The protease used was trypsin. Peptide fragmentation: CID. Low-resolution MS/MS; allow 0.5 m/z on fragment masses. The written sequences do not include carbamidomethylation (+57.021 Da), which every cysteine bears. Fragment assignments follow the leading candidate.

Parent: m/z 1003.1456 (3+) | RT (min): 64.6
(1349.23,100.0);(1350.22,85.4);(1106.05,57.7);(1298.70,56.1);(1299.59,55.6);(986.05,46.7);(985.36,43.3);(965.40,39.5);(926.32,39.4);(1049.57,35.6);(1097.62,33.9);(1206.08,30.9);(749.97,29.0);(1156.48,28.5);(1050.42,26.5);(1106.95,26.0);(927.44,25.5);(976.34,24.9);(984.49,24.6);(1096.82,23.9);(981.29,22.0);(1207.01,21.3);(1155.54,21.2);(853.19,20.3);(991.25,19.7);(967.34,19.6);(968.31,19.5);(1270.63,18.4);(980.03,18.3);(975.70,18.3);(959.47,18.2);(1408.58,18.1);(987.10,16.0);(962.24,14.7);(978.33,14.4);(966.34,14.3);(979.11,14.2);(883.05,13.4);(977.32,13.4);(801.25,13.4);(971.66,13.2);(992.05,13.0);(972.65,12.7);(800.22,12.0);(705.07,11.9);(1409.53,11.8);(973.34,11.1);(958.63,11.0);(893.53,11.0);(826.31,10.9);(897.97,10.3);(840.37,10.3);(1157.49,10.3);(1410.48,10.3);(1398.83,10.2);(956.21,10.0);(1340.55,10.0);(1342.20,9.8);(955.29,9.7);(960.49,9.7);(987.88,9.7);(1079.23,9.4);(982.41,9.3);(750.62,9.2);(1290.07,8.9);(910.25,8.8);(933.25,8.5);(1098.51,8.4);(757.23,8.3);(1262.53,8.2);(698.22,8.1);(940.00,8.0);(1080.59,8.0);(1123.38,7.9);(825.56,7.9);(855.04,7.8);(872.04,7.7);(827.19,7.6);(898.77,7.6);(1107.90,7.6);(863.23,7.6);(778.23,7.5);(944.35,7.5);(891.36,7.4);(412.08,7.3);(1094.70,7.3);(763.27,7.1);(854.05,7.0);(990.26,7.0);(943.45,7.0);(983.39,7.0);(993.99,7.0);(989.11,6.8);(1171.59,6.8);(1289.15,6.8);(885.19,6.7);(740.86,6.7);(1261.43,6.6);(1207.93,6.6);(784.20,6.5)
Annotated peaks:
412.08  b(4)
698.22  b(7)
840.37  y(14)²⁺
893.53  b(9)-NH3
897.97  y(15)²⁺
926.32  y(16)²⁺
965.40  y(26)³⁺
1049.57  y(18)²⁺
1106.05  y(19)²⁺
1155.54  y(20)²⁺
1156.48  b(11)
1157.49  b(11) M+1
1206.08  y(21)²⁺
1298.70  y(23)²⁺
1349.23  y(24)²⁺
1398.83  y(25)²⁺
Best match: NPVTGQTVLFVGDLSYADNYPNHDNTR
Confidence: high, 99%
Alternative assignments: nothing close
PTMs: none | Mass error: +1.4 ppm | Intensity explained: 28% | Residues the ladder does not order: G5-Q6, F10-V11, L14-R27